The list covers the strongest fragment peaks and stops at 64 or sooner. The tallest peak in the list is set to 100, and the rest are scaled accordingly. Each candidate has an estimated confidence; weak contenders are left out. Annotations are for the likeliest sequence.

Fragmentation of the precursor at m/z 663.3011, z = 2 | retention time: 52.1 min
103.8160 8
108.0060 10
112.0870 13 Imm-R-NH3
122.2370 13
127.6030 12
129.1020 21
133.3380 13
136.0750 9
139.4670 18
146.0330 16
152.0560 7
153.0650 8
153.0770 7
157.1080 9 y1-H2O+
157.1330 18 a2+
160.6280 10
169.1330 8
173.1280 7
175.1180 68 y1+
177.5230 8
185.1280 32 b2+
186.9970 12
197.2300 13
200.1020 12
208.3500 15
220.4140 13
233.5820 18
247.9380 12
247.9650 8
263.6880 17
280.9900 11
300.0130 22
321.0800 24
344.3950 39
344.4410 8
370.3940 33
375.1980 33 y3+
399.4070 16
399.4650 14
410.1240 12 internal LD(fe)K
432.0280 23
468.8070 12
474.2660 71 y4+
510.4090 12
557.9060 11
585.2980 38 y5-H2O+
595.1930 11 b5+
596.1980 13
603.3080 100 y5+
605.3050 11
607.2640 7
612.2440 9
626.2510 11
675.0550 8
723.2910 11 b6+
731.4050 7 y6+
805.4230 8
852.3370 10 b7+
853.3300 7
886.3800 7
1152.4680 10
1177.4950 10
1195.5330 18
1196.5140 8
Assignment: IAELDKEVAER, carrying an iron(III) ion in place of three protons (+52.911 Da) at an undetermined site [fairly confident, 90%]
Precursor neutral mass: 1324.588 Da

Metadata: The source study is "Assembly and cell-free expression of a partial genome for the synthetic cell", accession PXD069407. Recorded for this sample: material: cell-free expression reaction (PURE system); time: 16 h at 37 °C; extract: tryptic digest. The protease here was trypsin. Measurements were performed with Q Exactive as the instrument.